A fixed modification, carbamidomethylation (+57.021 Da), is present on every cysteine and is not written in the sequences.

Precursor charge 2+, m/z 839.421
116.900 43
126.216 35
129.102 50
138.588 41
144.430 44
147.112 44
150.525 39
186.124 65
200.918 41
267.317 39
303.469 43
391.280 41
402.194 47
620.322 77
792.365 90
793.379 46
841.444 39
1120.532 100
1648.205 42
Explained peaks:
147.112  y1 +K
620.322  y6
792.365  y8 +GD
1120.532  y11 +TNI
186.124  b2 +GK
402.194  b4 +TD
129.102  y1-H2O
Rank 1: GKTDGVTNIGDGTSVEK
Confidence: 0.90
Modifications: none
Molecular formula: C68H116N20O29
Calculated monoisotopic mass: 1676.8217 Da
Intensity explained: 49%
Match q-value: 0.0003
Protein match: Ferrichrome ABC transporter ferrichrome-binding lipoprotein (BATR1942_14595, A0ABM5M103)
Protein positions: 95-111
Neutral mass: 1676.827 Da

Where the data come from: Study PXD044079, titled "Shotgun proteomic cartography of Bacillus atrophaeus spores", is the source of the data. The sample was sourced from Bacillus atrophaeus ATCC 9372. Recorded for this sample: strain: ATCC 9372; material: spores; extract: SDS-PAGE single band, trypsin digest. The enzyme used for digestion was trypsin. The instrument in this experiment was Q Exactive HF.